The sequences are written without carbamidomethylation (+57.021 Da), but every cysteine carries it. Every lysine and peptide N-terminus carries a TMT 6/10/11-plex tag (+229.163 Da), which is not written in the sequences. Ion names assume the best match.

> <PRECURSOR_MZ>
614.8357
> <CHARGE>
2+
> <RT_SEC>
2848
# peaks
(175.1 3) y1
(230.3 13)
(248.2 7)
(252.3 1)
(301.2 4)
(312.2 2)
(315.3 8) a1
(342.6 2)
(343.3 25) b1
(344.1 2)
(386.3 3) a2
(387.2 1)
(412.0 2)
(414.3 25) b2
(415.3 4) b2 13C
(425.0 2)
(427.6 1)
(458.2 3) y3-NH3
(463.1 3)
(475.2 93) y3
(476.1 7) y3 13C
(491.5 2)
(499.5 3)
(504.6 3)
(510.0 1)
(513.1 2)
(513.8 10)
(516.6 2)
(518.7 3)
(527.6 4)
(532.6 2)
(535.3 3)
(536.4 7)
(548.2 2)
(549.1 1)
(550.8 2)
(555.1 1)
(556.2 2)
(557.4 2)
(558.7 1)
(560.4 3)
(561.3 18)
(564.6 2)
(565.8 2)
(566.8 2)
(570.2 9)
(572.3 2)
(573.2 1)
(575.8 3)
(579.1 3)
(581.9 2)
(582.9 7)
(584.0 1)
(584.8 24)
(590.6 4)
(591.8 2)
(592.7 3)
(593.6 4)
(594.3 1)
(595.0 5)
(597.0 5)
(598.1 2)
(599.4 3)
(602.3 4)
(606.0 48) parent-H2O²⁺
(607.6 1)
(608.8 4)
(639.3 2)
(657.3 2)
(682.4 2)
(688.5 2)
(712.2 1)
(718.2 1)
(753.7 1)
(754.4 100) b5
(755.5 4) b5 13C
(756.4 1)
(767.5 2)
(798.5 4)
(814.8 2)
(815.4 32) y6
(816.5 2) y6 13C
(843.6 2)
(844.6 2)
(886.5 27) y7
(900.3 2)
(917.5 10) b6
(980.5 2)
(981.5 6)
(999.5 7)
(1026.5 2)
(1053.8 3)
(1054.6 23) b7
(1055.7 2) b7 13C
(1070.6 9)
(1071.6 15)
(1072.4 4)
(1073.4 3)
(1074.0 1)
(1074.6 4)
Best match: LAPQDYHR (99%)
PTMs: only the fixed ones
Elemental formula: C52[13C]4H86N15[15N]O15
Calculated mass: 1227.6563 Da
Matched intensity: 59%
Bond coverage: 5 of 7
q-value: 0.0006
Order taken from the database: P3-D5

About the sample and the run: The sample comes from Paratrimastix pyriformis. Sample conditions: material: cells; tmt channels: differential centrifugation subcellular fractions (LOPIT). The peptides come from proteins digested with trypsin. Instrument: Orbitrap Fusion (fragmentation by CID). Low-resolution MS/MS; allow 0.5 m/z on fragment masses.